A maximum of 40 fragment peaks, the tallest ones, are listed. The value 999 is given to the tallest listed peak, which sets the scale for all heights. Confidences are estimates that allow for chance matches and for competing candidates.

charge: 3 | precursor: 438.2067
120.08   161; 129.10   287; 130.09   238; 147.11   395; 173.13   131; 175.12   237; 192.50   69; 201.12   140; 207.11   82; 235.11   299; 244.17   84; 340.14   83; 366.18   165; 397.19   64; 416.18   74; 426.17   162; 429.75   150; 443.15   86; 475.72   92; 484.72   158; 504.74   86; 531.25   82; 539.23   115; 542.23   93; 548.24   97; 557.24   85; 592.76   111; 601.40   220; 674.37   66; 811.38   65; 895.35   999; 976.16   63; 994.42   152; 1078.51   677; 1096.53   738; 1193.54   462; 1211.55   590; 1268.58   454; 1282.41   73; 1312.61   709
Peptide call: no reliable match
Measured neutral mass: 1311.598 Da

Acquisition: The analysed material came from Arabidopsis thaliana. Experimental condition: strain: Col-0; extract: anti-YFP co-immunoprecipitate. Protein digestion was performed with trypsin. Spectra were acquired on Q Exactive. The software merged each recognised isotope cluster into one peak at charge 1.